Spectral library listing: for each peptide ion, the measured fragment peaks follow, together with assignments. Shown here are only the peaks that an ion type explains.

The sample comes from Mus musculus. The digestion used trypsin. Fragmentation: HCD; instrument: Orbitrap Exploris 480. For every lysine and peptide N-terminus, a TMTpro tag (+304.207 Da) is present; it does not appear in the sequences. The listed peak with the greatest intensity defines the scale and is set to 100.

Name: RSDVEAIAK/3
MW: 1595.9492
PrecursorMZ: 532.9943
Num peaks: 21
305.216 34 whole tag
332.193 96 b3^2
446.249 75 b5^2
451.323 80 y1
481.768 68 b6^2
522.360 100 y2
538.311 35 b7^2
635.445 27 y3
646.352 32 b3-17
663.378 37 b3
706.481 21 y4
745.420 25 b4-17
874.464 23 b5-17
891.496 52 b5
934.534 21 a6
945.500 26 b6-17
962.529 54 b6
1047.617 52 a7
1075.614 26 b7
1118.655 19 y8-18
1146.650 31 b8
ID confidence: 99%